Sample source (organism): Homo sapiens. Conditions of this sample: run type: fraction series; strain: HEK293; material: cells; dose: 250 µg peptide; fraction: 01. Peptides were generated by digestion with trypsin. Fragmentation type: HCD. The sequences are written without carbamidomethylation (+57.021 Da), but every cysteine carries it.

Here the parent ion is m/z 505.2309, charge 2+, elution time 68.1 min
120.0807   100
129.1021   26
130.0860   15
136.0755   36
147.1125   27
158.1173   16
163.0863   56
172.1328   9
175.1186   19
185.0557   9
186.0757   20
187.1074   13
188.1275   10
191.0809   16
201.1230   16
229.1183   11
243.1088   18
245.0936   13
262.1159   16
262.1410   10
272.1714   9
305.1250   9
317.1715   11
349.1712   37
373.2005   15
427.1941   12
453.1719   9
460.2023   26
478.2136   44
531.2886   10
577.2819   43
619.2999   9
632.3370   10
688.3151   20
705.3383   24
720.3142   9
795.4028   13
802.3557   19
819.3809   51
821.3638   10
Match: [+43.0058]-FNQVESDK
Confidence in the match: 99%
Modified residues: carbamylation on the N-terminus
Molecular formula: C42H64N12O17
Calculated mass: 1008.4512 Da
Share of listed intensity explained: 67%
From protein: Polypeptide N-acetylgalactosaminyltransferase 2 (GALNT2, Q10471)
Species: Homo sapiens
Neutral mass: 1008.447 Da
What each peak is:
147.1125 → y1
262.1410 → y2
349.1712 → y3
478.2136 → y4
577.2819 → y5
705.3383 → y6
819.3809 → y7
191.0809 → b1
305.1250 → b2
129.1021 → y1-H2O
130.0860 → y1-NH3
460.2023 → y4-H2O
688.3151 → y6-NH3
802.3557 → y7-NH3
163.0863 → a1
201.1230 → internal VE-CO
229.1183 → internal VE
243.1088 → internal NQ
120.0807 → imm. F